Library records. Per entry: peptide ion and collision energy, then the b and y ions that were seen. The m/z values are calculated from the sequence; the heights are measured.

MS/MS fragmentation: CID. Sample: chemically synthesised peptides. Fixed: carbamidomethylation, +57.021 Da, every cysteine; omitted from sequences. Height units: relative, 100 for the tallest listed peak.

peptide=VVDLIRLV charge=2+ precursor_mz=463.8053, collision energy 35
199.144 29 b2
231.170 6 y2
314.171 14 b3
348.724 4 b6(2+)
387.271 18 y3
405.266 8 b7(2+)
414.271 2 y7(2+)
427.255 15 b4
500.355 32 y4
540.339 10 b5
613.440 12 y5
696.440 11 b6
728.466 100 y6
809.524 8 b7
827.535 2 y7

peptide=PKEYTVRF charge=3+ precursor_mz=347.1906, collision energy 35
166.086 10 y1
211.132 5 y3(2+)
226.155 5 b2
259.634 10 b4(2+)
261.655 12 y4(2+)
310.158 12 b5(2+)
322.187 40 y2
355.198 5 b3
421.256 100 y3
437.743 26 b7(2+)
471.756 29 y7(2+)
518.261 5 b4
522.303 24 y4

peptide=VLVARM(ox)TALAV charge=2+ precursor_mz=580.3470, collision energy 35
189.123 4 y2
213.160 2 b2
302.207 2 y3
373.245 1 y4
429.747 4 b8(2+)
474.292 3 y5
486.289 31 b9(2+)
521.807 100 b10(2+)
530.813 1 y10(2+)
787.449 3 b7
848.466 3 y8
858.487 11 b8
947.534 3 y9
971.571 24 b9
1042.608 4 b10

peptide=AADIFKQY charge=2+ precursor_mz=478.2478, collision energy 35
143.081 6 b2
182.081 24 y1
258.108 34 b3
293.155 6 y4(2+)
310.140 10 y2
349.697 5 y5(2+)
371.193 36 b4
387.711 8 b7(2+)
407.211 7 y6(2+)
438.235 26 y3
442.729 3 y7(2+)
518.261 22 b5
585.303 100 y4
646.356 13 b6
698.387 20 y5
774.414 44 b7
813.414 46 y6
884.451 2 y7

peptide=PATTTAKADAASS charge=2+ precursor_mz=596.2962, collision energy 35
193.082 11 y2
264.119 3 y3
270.145 5 b3
335.156 5 y4
371.193 6 b4
411.204 2 y9(2+)
429.222 5 b9(2+)
450.183 5 y5
464.740 10 b10(2+)
472.240 21 b5
500.259 32 b11(2+)
512.251 6 y11(2+)
521.220 18 y6
543.277 100 b6
547.770 3 y12(2+)
649.315 13 y7
671.372 9 b7
720.352 26 y8
742.409 6 b8
821.400 22 y9
857.436 15 b9
922.448 15 y10
928.473 17 b10
999.511 61 b11
1023.495 18 y11
1086.543 4 b12